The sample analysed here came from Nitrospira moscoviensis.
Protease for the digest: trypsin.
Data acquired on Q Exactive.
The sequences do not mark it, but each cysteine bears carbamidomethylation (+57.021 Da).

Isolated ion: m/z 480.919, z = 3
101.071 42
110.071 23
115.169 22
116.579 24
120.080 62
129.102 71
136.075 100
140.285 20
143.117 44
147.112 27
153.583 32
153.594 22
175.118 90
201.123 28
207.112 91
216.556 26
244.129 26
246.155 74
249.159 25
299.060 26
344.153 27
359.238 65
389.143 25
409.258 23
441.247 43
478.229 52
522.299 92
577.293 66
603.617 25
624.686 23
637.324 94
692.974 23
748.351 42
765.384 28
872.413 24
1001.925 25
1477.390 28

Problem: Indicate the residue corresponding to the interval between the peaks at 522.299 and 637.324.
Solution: For a gap of 115.025, the match is aspartate (D), with residue mass 115.027.

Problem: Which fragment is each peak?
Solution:
175.118 → y_1 +R
246.155 → y_2 +A
359.238 → y_3 +I
522.299 → y_4 +Y
637.324 → y_5 +D
765.384 → y_6 +Q
478.229 → b_4
577.293 → b_5 +V
748.351 → y_6-NH3
207.112 → a_2
244.129 → internal-KD
101.071 → Q immonium
120.080 → F immonium
136.075 → Y immonium

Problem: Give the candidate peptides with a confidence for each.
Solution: SFKDVVQDYIAR, high

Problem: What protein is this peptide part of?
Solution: Uncharacterized protein (NITMOv2_2944, A0A0K2GEQ7), residues 23 to 34.

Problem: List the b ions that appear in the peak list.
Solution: b4 and b5.